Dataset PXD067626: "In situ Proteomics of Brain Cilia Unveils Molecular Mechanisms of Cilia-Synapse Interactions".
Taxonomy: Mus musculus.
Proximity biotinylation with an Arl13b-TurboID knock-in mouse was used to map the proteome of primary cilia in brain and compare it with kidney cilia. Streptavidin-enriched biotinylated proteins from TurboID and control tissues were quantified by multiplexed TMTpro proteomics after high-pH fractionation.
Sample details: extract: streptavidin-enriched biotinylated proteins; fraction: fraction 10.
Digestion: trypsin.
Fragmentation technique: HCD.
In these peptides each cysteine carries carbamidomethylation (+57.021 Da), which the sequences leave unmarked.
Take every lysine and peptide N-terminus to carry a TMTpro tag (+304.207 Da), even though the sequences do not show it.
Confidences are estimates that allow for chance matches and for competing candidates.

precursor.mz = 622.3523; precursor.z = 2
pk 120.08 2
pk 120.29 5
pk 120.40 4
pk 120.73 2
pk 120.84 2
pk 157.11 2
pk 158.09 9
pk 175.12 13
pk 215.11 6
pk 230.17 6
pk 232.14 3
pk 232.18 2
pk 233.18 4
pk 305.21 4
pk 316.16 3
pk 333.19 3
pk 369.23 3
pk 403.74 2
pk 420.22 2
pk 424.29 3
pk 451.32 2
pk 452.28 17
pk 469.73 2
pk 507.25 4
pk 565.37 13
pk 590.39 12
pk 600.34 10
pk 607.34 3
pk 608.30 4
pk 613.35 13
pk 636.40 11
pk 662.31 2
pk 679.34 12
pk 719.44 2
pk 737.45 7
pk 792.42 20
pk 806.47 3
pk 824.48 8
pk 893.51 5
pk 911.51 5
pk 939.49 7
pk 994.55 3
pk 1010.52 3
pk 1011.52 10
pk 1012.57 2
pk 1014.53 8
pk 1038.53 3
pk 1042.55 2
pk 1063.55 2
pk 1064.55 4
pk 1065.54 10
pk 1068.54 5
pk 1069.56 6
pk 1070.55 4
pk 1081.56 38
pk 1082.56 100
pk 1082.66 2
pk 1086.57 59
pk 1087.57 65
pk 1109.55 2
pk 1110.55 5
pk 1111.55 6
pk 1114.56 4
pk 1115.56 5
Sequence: FLATSSTGR
Conf.: high
Other contenders: none in contention
Modified residues: only the fixed ones
Formula: C48[13C]7H91N13[15N]2O17
Matched intensity: 31%
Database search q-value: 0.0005
Neutral mass: 1242.690 Da
Order not shown by the fragments: none
Fragment assignments:
120.08	imm. F
157.11	y(1)-H2O
158.09	y(1)-NH3
175.12	y(1)
215.11	y(2)-NH3
232.14	y(2)
305.21	tag ion
316.16	y(3)-NH3
333.19	y(3)
420.22	y(4)
424.29	a(1)
452.28	b(1)
507.25	y(5)
565.37	b(2)
608.30	y(6)
613.35	p-H2O 2+
636.40	b(3)
662.31	y(7)-NH3
679.34	y(7)
719.44	b(4)-H2O
737.45	b(4)
792.42	y(8)
806.47	b(5)-H2O
824.48	b(5)
893.51	b(6)-H2O
911.51	b(6)
994.55	b(7)-H2O
1012.57	b(7)